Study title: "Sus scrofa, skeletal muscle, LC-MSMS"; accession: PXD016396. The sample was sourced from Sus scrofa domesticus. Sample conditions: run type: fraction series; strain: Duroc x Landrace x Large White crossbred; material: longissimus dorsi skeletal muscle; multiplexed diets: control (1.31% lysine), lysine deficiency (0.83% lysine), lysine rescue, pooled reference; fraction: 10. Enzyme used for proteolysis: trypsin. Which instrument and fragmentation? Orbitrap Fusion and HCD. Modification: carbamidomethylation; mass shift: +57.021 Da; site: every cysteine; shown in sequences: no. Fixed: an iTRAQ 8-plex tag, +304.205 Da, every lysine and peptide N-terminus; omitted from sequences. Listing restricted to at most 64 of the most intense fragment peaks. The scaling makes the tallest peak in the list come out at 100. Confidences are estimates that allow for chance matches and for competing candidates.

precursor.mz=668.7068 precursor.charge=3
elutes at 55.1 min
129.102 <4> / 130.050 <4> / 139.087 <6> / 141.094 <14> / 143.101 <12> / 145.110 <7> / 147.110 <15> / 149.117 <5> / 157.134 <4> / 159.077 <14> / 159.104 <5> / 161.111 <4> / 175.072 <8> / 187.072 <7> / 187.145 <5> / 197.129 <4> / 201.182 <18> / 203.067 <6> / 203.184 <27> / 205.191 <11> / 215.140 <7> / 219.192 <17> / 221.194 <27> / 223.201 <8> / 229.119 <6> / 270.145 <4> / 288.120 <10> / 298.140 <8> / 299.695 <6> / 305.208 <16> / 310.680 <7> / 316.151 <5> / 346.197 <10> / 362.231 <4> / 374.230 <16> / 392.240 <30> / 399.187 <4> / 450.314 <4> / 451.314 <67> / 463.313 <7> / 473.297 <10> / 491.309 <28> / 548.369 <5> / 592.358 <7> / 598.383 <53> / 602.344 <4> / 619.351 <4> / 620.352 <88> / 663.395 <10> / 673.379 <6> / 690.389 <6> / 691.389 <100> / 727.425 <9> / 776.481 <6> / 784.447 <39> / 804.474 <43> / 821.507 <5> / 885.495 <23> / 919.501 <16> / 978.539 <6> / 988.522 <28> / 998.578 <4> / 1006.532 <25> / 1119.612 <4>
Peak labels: 451.31 y1, 885.50 y5, 804.47 b5, 919.50 b6, 1119.61 b8, 776.48 a5, 305.21 cleaved tag
Rank 1: LLESGDLSM(+15.99)SSIK
Chance of being right: 60%
Runners-up: LLESGDSLM(+15.99)SSIK 30%